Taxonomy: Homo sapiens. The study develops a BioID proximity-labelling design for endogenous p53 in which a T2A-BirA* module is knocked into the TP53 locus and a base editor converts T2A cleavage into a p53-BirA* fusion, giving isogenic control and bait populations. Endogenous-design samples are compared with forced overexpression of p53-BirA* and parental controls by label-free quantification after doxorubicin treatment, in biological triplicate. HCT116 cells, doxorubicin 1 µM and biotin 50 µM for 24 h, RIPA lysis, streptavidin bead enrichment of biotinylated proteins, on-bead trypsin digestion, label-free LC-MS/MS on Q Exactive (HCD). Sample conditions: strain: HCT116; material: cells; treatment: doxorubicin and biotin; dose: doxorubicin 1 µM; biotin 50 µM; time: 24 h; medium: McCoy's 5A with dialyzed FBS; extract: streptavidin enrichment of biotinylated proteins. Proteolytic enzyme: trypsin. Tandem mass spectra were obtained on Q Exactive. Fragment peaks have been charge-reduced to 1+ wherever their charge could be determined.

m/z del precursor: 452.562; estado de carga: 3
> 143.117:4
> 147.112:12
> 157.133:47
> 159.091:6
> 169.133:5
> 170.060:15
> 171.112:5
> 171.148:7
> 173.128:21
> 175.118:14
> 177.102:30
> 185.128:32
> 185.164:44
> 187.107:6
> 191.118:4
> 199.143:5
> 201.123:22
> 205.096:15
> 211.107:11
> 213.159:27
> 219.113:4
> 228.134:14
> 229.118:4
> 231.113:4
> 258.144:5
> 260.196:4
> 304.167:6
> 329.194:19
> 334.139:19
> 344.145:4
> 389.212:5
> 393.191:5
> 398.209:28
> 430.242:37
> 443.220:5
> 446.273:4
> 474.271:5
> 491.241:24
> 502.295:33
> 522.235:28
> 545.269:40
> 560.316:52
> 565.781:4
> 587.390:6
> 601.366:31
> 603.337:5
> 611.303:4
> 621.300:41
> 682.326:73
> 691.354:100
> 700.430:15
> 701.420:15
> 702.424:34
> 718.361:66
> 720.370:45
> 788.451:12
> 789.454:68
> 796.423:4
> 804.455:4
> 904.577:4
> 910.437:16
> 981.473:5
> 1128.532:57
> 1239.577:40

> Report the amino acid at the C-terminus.
Arginine [R].

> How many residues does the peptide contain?
A total of 12 residues.

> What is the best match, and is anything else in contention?
VQFADLHDTPGR
How sure: 0.99

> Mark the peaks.
y1 = 175.118, b2-NH3 = 211.107, b2 = 228.134, y3 = 329.194, int FAD = 334.139, y7++ = 398.209, y4 = 430.242, y9++ = 491.241, y5 = 545.269, y6 = 682.326, y8 = 910.437, y9 = 981.473, y10 = 1128.532, y11-NH3 = 1239.577

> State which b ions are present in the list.
b2.

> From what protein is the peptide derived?
Acetyl-CoA carboxylase 1 (ACACA, Q13085), residues 2184 to 2195.

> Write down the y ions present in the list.
y1, y3, y4, y5, y6, y7, y8, y9 and y10.

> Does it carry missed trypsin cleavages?
Count: 0.